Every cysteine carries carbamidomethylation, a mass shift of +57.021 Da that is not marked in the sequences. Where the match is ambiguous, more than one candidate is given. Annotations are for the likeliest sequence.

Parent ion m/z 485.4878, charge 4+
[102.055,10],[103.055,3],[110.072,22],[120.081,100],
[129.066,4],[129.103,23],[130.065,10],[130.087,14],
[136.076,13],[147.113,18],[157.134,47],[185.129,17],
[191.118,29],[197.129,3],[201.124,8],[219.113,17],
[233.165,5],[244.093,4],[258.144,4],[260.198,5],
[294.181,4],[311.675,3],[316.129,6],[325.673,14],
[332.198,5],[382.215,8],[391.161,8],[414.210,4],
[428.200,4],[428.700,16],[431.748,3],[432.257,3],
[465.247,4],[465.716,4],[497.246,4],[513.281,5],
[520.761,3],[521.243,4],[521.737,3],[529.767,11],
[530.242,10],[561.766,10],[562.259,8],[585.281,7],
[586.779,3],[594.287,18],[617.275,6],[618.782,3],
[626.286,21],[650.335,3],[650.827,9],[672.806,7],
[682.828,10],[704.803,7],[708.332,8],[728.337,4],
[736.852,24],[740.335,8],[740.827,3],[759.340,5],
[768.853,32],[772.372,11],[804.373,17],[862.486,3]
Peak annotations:
ion	m/z
Imm-E	102.06
Imm-F	120.08
internal-AG	129.07
y1-H2O	129.10
y1-NH3	130.09
y1	147.11
a2	157.13
b2	185.13
internal-FA-CO	191.12
internal-FA	219.11
internal-AGD	244.09
y2-H2O	258.14
b3	332.20
internal-FAGD	391.16
y3	432.26
y7-CH4SO 2+	465.25
y7 2+	497.25
y8-CH4SO 2+	529.77
y8 2+	561.77
y9-CH4SO 2+	594.29
y9-H2O 2+	617.28
y9 2+	626.29
y10-CH4SO 2+	650.83
y10 2+	682.83
y12-CH4SO 2+	736.85
y11 2+	740.34
y12 2+	768.85
y13-CH4SO 2+	772.37
y13 2+	804.37
Interpretation: ALFAGDIEEM(+15.99)EERREK
Posterior probability: 99%
PTMs: oxidation on M10
Calculated monoisotopic mass: 1937.9153 Da
Mass error: +3.5 ppm
Matched intensity: 69%
Backbone bonds with an ion: 10 of 15

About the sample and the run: Sample from Homo sapiens. Sample details: method: Q Exactive, LC-MS/MS. Digestion protease: trypsin. Fragmentation method: HCD.